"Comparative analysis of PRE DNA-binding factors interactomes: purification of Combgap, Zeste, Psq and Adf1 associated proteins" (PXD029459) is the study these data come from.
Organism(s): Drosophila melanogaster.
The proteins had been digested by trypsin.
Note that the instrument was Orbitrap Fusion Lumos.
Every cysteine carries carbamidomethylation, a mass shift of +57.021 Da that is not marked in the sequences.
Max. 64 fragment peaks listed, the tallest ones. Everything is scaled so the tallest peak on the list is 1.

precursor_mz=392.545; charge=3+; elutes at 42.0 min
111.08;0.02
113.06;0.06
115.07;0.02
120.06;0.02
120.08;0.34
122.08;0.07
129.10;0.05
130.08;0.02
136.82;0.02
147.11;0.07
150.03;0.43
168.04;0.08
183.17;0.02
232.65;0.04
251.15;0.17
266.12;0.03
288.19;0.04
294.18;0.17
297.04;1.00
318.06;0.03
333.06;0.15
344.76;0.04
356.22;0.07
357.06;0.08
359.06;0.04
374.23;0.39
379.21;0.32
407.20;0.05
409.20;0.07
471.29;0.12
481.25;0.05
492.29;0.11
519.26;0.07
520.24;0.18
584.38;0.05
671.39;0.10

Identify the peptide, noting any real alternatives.
LHQLFQDFK (firm, 99%)

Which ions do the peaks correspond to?
| m/z | ion |
|---|---|
| 120.08 | immonium F |
| 129.10 | y1-H2O |
| 130.08 | y1-NH3 |
| 147.11 | y1 |
| 251.15 | b2 |
| 294.18 | y2 |
| 379.21 | b3 |
| 409.20 | y3 |
| 492.29 | b4 |
| 519.26 | y4-H2O |
| 520.24 | y4-NH3 |